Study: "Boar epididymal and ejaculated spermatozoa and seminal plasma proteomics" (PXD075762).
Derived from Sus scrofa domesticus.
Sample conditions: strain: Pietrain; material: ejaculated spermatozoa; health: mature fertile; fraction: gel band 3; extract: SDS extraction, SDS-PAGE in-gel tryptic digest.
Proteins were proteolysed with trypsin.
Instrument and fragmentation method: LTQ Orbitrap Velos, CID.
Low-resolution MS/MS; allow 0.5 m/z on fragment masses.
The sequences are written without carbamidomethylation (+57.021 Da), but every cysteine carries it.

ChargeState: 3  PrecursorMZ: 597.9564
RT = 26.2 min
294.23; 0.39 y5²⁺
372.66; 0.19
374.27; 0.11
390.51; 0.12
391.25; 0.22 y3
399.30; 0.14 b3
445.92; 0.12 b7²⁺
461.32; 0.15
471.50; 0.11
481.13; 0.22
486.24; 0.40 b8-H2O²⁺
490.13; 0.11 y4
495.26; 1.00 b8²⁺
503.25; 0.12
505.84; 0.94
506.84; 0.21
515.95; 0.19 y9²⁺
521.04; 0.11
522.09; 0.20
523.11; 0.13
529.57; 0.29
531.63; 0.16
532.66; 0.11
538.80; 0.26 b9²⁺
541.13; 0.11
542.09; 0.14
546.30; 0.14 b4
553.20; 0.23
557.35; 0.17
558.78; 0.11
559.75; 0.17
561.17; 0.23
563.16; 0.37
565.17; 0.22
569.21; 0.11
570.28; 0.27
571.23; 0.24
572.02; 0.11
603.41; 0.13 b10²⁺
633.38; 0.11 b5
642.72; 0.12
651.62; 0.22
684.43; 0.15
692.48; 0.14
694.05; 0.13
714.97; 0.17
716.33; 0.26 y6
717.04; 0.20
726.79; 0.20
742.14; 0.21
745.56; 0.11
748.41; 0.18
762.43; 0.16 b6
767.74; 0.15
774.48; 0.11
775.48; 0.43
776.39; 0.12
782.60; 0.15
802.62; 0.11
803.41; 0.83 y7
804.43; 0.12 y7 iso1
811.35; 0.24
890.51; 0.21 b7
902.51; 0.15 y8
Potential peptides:
1. RELM(+15.99)SEQVSEPVSER (confidence 99%)
Formula: C72H122N22O29S
Calculated monoisotopic mass: 1790.8469 Da
Error: +0.3 ppm
Explained intensity: 36%
Cleavages seen: 10 of 14
Neutral mass: 1790.847 Da
Stretches of unproven order: R1-L3, S13-R15